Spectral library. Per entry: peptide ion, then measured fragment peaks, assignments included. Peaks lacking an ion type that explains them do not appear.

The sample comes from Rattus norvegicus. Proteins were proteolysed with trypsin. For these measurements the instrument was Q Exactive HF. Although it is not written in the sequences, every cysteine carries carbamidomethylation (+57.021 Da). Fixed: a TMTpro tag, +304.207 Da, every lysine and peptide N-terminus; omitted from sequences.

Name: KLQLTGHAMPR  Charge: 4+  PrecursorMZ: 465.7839
110.071 / 100 imm H
158.092 / 4 y1-NH3
167.093 / 8 internal-GH-CO
175.119 / 14 y1
195.088 / 5 internal-GH
209.103 / 4 internal-HA
255.146 / 20 y2-NH3
266.125 / 5 internal-GHA
272.172 / 16 y2
305.214 / 10 tag ion
367.171 / 4 internal-TGHA
403.212 / 18 y3
474.249 / 68 y4
611.308 / 42 y5
668.329 / 52 y6
737.516 / 34 b1
751.367 / 4 y7-H2O
769.376 / 43 y7
822.604 / 6 a2
850.600 / 42 b2
882.461 / 23 y8
950.664 / 11 a3
978.659 / 66 b3
993.494 / 5 y9-NH3
1010.519 / 11 y9
1063.747 / 8 a4
1091.742 / 21 b4
1123.603 / 11 y10
1192.791 / 19 b5
1231.802 / 8 b6-H2O
1249.812 / 39 b6
1358.875 / 9 a7
1386.871 / 4 b7
1860.110 / 15 precursor
Confidence: near certain, 99%

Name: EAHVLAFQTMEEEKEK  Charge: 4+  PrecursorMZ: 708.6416
110.071 / 32 imm H
120.081 / 8 imm F
305.215 / 8 tag ion
434.257 / 7 b1
451.320 / 17 y1
505.295 / 28 b2
580.363 / 9 y2
614.358 / 27 a3
642.353 / 100 b3
713.426 / 8 a4
741.422 / 52 b4
826.510 / 3 a5
854.505 / 30 b5
925.543 / 30 b6
1012.665 / 6 y3
1072.612 / 6 b7
1141.708 / 6 y4
1200.673 / 5 b8
1270.745 / 14 y5
1381.783 / 6 y6-H2O
1399.795 / 17 y6
1530.834 / 19 y7
1613.868 / 4 y8-H2O
1631.880 / 28 y8
1742.917 / 12 y9-NH3
1759.938 / 12 y9
1907.008 / 14 y10
1961.025 / 4 y11-NH3
1978.046 / 14 y11
2091.128 / 7 y12
Confidence: near certain, 99%

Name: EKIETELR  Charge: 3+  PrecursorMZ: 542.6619
112.087 / 3 imm R-NH3
158.092 / 6 y1-NH3
175.119 / 28 y1
271.176 / 5 y2-NH3
288.203 / 47 y2
305.214 / 3 tag ion
434.257 / 4 b1
518.293 / 15 y4
647.336 / 5 y5
760.420 / 5 y6
866.558 / 6 b2
979.643 / 8 b3
1108.685 / 12 b4
1191.720 / 9 b5-H2O
1209.732 / 8 b5
1338.775 / 31 b6
1625.970 / 100 precursor
Confidence: near certain, 99%

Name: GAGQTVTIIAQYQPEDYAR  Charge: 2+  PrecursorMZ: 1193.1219
175.119 / 4 y1
305.214 / 2 tag ion
362.236 / 4 b1
405.278 / 2 a2
409.219 / 16 y3
433.273 / 4 b2
490.294 / 3 b3
524.246 / 4 y4
590.358 / 2 a4
618.353 / 8 b4
691.407 / 1 a5
701.391 / 1 b5-H2O
719.401 / 9 b5
733.315 / 3 y6-NH3
750.342 / 14 y6
790.474 / 2 a6
800.459 / 3 b6-H2O
818.469 / 11 b6
861.375 / 2 y7-NH3
878.400 / 4 y7
901.505 / 4 b7-H2O
919.517 / 12 b7
1014.590 / 7 b8-H2O
1041.464 / 6 y8
1145.685 / 11 b9
1152.499 / 2 y9-NH3
1169.522 / 5 y9
1216.722 / 6 b10
1240.560 / 15 y10
1344.781 / 4 b11
1353.643 / 13 y11
1466.728 / 6 y12
1507.846 / 2 b12
1567.775 / 13 y13
1635.903 / 3 b13
1666.843 / 5 y14
1767.892 / 5 y15
1952.972 / 3 y17
2024.010 / 1 y18
2385.235 / 100 precursor
Confidence: near certain, 99%